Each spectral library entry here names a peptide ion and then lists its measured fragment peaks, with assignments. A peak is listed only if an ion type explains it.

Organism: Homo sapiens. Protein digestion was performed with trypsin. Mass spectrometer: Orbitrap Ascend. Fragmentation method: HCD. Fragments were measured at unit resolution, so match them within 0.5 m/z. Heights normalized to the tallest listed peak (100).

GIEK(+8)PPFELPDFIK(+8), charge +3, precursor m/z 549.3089
137.1 (18) "y1-H2O"
143.1 (47) "a2"
155.1 (12) "y1"
314.2 (14) "y5++"
315.7 (5) "b6++"
415.3 (12) "y3"
530.3 (6) "y4"
533.4 (12) "b5"
557.3 (10) "y9++"
605.9 (100) "y10++"
607.3 (8) "b11-H2O++"
627.4 (56) "y5"
628.3 (6) "y5 iso1"
722.4 (5) "y6-H2O"
738.4 (4) "y12++"
740.5 (11) "y6"
777.5 (8) "b7"
869.6 (12) "y7"
906.6 (21) "b8"
1016.6 (5) "y8"
1113.7 (17) "y9"
1210.7 (17) "y10"
Match probability: 99%

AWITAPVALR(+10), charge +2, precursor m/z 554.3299
185.1 (38) "y1"
230.0 (40) "a2"
258.1 (54) "b2"
298.2 (16) "y2"
371.1 (14) "b3"
472.2 (16) "b4"
565.3 (57) "y5"
636.4 (32) "y6"
737.5 (98) "y7"
850.6 (100) "y8"
Match probability: 99%

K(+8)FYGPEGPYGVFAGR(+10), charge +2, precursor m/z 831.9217
185.0 (9) "y1"
242.0 (7) "y2"
256.2 (22) "a2"
266.2 (19) "b2-H2O"
284.1 (21) "b2"
313.1 (7) "y3"
419.3 (11) "a3"
429.2 (24) "b3-H2O"
447.2 (14) "b3"
460.2 (14) "y4"
476.2 (11) "a4"
486.2 (8) "b4-H2O"
504.3 (12) "b4"
571.3 (7) "y11-H2O++"
580.3 (38) "y11++"
608.9 (11) "y12++"
616.4 (15) "y6"
690.3 (14) "y13++"
730.3 (14) "b6"
823.0 (17) "parent-H2O++"
876.5 (48) "y8"
877.4 (7) "y8 iso1"
915.5 (8) "y9-H2O"
933.5 (73) "y9"
1030.4 (7) "b9-NH3"
1044.4 (8) "y10-H2O"
1062.5 (12) "y10"
1159.6 (46) "y11"
1160.4 (9) "y11 iso1"
1216.6 (100) "y12"
1379.6 (81) "y13"
1380.5 (12) "y13 iso1"
1526.7 (31) "y14"
Match probability: 99%

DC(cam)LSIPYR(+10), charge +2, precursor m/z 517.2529
185.2 (12) "y1"
248.0 (11) "a2"
276.1 (31) "b2"
330.2 (3) "y2-H2O"
389.1 (4) "b3"
427.2 (24) "y3-H2O"
445.1 (53) "y3"
458.2 (8) "b4-H2O"
558.3 (15) "y4"
627.4 (4) "y5-H2O"
645.4 (100) "y5"
740.5 (5) "y6-H2O"
758.5 (90) "y6"
Match probability: 99%

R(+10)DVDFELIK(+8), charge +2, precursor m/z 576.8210
120.0 (24) "F immonium"
137.1 (96) "y1-H2O"
155.1 (66) "y1"
268.2 (50) "y2"
282.0 (20) "b2"
496.2 (43) "b4"
567.9 (44) "parent-H2O++"
639.5 (22) "y5-H2O"
643.3 (33) "b5"
772.4 (99) "y6"
871.5 (22) "y7"
885.5 (87) "b7"
980.5 (23) "b8-H2O"
998.6 (100) "b8"
Match probability: 99%

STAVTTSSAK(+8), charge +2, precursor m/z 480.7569
155.1 (9) "y1"
161.0 (14) "a2"
189.1 (11) "b2"
226.1 (6) "y2"
242.1 (27) "b3-H2O"
251.1 (100) "y5++"
260.0 (5) "b3"
313.2 (7) "y3"
351.1 (35) "y7++"
400.4 (15) "y4"
471.8 (30) "parent-H2O++"
501.4 (15) "y5"
602.4 (52) "y6"
701.4 (37) "y7"
707.4 (8) "a8"
772.5 (59) "y8"
806.6 (6) "b9"
Match probability: 99%